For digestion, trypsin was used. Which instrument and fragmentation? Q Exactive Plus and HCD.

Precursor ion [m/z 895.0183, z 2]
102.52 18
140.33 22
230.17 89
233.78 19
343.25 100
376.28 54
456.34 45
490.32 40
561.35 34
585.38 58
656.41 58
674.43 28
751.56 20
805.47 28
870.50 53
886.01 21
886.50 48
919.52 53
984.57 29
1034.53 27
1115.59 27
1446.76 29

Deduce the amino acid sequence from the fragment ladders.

Since the precursor at m/z 895.0183 has charge 2+, its neutral mass is 1788.022 Da.

y ions: C-terminus first, starting mass water plus a proton (19.018):
y1 376.28: +357.26 = K(+229.16)
y2 490.32: +114.04 = N
y3 561.35: +71.03 = A
y4 674.43: +113.08 = L/I
y5 805.47: +131.04 = M
y6 919.52: +114.05 = N
y7 1034.53: +115.01 = D
y(n) 1446.76: +412.23 = unidentified residues
How far from the last y ion to MH+? 342.27 = L/I with the terminal +229.16

Series: b; read from: N-terminus; start: a proton (1.007):
b1 343.25: +342.24 = L/I with the terminal +229.16
b2 456.34: +113.09 = L/I
b3 585.38: +129.04 = E
b4 656.41: +71.03 = A
b6 870.50: +214.09 = a gap (could be D + V, in either order)
b8 1115.59: +245.09 = a gap (could be M + N, in either order)

The complement of y 1034.53 lies 99.10 from b 656.41: V

The matched peptide is (tmt)-LIEAVDNMLANK(tmt), calculated mass 1788.022 Da. The mass differences alone cannot distinguish L from I.

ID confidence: 99%
Ion assignments: 343.25 is b1, 230.17 is cleaved tag, 656.41 is b4, 585.38 is b3, 376.28 is y1, 919.52 is y6, 870.50 is b6, 886.50 is prec-NH3^2, 456.34 is b2, 490.32 is y2, 561.35 is y3, 1446.76 is y11, 984.57 is b7, 674.43 is y4, 805.47 is y5, 1034.53 is y7, 1115.59 is b8, 886.01 is prec-H2O^2